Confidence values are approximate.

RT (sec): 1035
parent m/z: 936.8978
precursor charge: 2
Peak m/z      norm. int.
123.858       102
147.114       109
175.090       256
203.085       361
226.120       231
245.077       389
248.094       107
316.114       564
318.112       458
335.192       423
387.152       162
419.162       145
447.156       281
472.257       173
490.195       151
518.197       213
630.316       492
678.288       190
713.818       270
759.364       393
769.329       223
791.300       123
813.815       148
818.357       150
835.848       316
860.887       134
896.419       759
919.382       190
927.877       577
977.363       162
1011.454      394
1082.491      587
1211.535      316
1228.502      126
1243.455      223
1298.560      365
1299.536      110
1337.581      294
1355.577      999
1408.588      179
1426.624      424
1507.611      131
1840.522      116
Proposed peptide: MADEAGSEADHEGTHSTK, probability 0.90
PTMs: none | Calculated monoisotopic mass: 1871.7592 Da | Matched intensity: 88% | Bonds covered: 14 of 17 | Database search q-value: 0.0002 | Source protein: Fibrinogen alpha chain (FGA, P02671) | Species: Homo sapiens | Observed mass: 1871.781 Da | Residues whose order the peaks leave open: M1-A2, G13-T14, S16-T17
Ions assigned:
- y1, 147.114
- a2, 175.090
- b2, 203.085
- int. DE, 245.077
- int. ADE, 316.114
- b3, 318.112
- y3, 335.192
- int. ADEA, 387.152
- a4, 419.162
- b4, 447.156
- y4, 472.257
- a5, 490.195
- b5, 518.197
- y6, 630.316
- y13^2, 678.288
- y14^2, 713.818
- y7, 759.364
- y15-H2O^2, 769.329
- b8, 791.300
- y16^2, 835.848
- y8, 896.419
- prec-H2O^2, 927.877
- b10, 977.363
- y9, 1011.454
- y10, 1082.491
- y11, 1211.535
- b12, 1243.455
- y12, 1298.560
- y13-H2O, 1337.581
- y13, 1355.577
- y14-H2O, 1408.588
- y14, 1426.624

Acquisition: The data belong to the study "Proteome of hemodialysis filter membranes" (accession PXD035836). The biological material was derived from Homo sapiens. Sample conditions: material: hemodialysis membrane eluate; clinical group: end stage renal disease; treatment: hemodialysis; extract: chaotropic buffer elution; time: day 5; method: Orbitrap Exploris 480 with FAIMS. Enzyme: trypsin. Fragmentation by HCD.